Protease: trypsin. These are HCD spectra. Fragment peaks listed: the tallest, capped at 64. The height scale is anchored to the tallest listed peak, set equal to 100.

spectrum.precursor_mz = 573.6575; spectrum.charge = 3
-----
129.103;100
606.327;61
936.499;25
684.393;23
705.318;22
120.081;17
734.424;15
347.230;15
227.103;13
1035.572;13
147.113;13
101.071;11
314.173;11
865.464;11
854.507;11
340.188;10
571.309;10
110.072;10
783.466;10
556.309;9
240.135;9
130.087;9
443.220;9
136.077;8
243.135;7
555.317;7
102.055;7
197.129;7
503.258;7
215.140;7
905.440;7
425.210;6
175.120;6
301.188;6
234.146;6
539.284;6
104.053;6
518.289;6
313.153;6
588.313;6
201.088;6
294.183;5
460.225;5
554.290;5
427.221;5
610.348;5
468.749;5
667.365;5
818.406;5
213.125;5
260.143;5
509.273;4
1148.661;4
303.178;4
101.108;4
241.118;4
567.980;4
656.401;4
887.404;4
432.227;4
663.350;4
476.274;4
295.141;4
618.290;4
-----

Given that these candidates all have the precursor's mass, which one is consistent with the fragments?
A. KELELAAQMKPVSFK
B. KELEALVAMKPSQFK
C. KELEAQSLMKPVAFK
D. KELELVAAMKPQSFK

KELEALVAMKPSQFK, option B. Ion types: b and y; matched: 6 for A, 16 for B, 5 for C and 11 for D.

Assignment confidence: 0.99
Peak assignments: Imm-Q = 101.071, a1+ = 101.108, Imm-E = 102.055, Imm-M = 104.053, Imm-F = 120.081, y1-H2O+ = 129.103, y1-NH3+ = 130.087, y1+ = 147.113, int(EA) = 201.088, int(EL-CO) = 215.140, b2-H2O+ = 240.135, b2-NH3+ = 241.118, int(EL) = 243.135, int(MK) = 260.143, y2+ = 294.183, int(PSQ-H2O) = 295.141, int(PSQ) = 313.153, int(LEA) = 314.173, y8++ = 468.749, y4+ = 509.273, y9++ = 518.289, b5-NH3+ = 554.290, precursor-NH3+++ = 567.980, b5+ = 571.309, y5-H2O+ = 588.313, y5+ = 606.327, y11++ = 610.348, a6+ = 656.401, b6-NH3+ = 667.365, b6+ = 684.393, y6+ = 734.424, b7+ = 783.466, b8+ = 854.507, y7+ = 865.464, y8+ = 936.499, y9+ = 1035.572, y10+ = 1148.661